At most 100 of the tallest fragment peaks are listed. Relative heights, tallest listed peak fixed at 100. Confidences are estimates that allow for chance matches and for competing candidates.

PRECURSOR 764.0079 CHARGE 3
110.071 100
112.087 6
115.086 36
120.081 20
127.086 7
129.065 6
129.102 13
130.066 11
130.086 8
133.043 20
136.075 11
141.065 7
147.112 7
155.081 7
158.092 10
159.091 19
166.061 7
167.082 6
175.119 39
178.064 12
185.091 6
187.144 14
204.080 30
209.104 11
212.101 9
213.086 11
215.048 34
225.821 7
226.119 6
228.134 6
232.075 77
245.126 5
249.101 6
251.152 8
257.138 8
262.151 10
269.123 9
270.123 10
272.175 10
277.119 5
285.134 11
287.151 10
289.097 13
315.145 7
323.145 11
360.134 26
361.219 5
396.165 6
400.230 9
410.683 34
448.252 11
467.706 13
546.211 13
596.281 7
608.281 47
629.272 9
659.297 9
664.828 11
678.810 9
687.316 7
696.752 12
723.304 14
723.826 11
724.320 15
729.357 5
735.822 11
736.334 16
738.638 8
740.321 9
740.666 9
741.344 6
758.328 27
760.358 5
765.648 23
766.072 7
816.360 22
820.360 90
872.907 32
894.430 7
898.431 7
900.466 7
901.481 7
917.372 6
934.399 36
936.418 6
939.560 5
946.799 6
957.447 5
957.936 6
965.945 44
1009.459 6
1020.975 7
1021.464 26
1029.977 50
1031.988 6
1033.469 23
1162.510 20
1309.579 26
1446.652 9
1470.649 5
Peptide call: AC(+57.02)QWLNAHFEVNPDC(+57.02)SVSR - 0.99
Modifications: carbamidomethylation on C2 and carbamidomethylation on C15
Formula: C97H144N30O31S2
Intensity explained: 70%
Backbone bonds with an ion: 16 of 18
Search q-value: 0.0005
From protein: AT-rich interactive domain-containing protein 2 (ARID2, Q68CP9)
Position in protein: 524-542
Species: Homo sapiens
Neutral mass: 2289.002 Da
Interpreted peaks: H immonium (110.071), y7 (820.360), b2 (232.075), y17^2 (1029.977), y5 (608.281), y16^2 (965.945), y1 (175.119), y8 (934.399), y7^2 (410.683), y15^2 (872.907), a2 (204.080), p-NH3^3 (758.328), y17-NH3^2 (1021.464), b3 (360.134), y11 (1309.579), y9 (1033.469), y14^2 (816.360), y10 (1162.510), C(cam) immonium (133.043), F immonium (120.081), W immonium (159.091), y6 (723.304), b4 (546.211), y8^2 (467.706), C(+57.02)Q internal (289.097), y4 (448.252), PD internal (213.086), b12^2 (735.822), AH internal (209.104), NAH internal (323.145), y12^2 (723.826), HF internal (285.134), QW-CO internal (287.151), y1-NH3 (158.092), y2 (262.151), y12 (1446.652), b10^2 (629.272), b5 (659.297), NP internal (212.101), b11^2 (678.810), HF-CO internal (257.138), y17-H2O^2 (1020.975), QW internal (315.145), R-NH3 immonium (112.087), y8-NH3 (917.372), LN internal (228.134), PD-CO internal (185.091), FE internal (277.119), y3 (361.219), b12 (1470.649), y2-NH3 (245.126)

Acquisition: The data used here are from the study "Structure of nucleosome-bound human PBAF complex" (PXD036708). The specimen is from Homo sapiens. PBAF (expressed in Expi293F cells) mixed 1:1 with acetylated nucleosome plus ADP-BeF3, cross-linked with DSS, acetone precipitated, reduced, alkylated, trypsin digested, C18 desalted; EASY-nLC, Q Exactive DDA, pLink2 analysis. The sample: strain: Expi293F; material: purified recombinant PBAF complex bound to acetylated nucleosome; treatment: DSS cross-linking with ADP-BeF3. Proteins were digested with trypsin. Precursors were fragmented using HCD; instrument: Q Exactive.